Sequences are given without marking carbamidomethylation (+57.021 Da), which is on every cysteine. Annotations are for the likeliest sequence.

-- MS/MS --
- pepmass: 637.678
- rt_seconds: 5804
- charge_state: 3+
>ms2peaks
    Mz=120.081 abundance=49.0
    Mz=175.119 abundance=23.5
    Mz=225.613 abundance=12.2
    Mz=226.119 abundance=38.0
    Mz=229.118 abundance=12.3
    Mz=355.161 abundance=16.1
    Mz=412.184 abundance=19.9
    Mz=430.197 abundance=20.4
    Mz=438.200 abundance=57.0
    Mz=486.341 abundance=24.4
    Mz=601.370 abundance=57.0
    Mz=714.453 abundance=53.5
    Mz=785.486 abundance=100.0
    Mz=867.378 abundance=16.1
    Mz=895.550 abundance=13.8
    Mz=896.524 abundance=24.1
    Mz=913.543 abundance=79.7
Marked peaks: 175.119: y(1), 486.341: y(4), 601.370: y(5), 714.453: y(6), 785.486: y(7), 913.543: y(8), 430.197: b(4), 895.550: y(8)-H2O, 896.524: y(8)-NH3, 412.184: b(4)-H2O, 867.378: b(8)-H2O, 226.119: PQ internal, 229.118: LD internal, 355.161: PQE internal
Possible identities:
- QSDVPQETIQALDVVLR | 0.90
PTMs: none
Chemical formula: C82H139N23O29
Monoisotopic mass: 1910.0109 Da
Explained intensity: 81%
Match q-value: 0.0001
Protein: AGO5 (AGO5, K4C9J1)
Organism: Solanum lycopersicum

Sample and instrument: This sample is of Solanum lycopersicum origin. Sample conditions: strain: Micro-Tom; material: stamens from 10 mm floral buds. Cleavage enzyme: trypsin. Run on Q Exactive.